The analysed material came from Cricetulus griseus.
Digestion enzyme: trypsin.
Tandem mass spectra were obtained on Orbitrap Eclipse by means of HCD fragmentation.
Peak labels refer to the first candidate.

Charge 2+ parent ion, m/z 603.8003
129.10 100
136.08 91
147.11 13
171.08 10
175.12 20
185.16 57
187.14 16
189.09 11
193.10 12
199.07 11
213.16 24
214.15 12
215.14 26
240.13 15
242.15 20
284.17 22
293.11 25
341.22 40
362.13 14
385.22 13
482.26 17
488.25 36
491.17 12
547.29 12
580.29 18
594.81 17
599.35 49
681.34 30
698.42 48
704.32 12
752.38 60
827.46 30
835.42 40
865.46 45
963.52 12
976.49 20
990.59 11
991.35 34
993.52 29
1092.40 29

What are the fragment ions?
y1-H2O 129.10
imm Y 136.08
y5 599.35
y6 698.42
y7 827.46
y2 284.17
b3-H2O 362.13
y3 385.22
y1 147.11
b4-H2O 491.17
b2-H2O 199.07
a2 189.09

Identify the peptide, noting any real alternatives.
{"ESYEVTLTHK": "very high"}
Likely interfering peptide: VIQIATSSSTAK, 2+, precursor 603.34. Ions: b2 213.16, b3 341.22, y6 580.29, y7 681.34, y8 752.38, y9 865.46, y10 993.52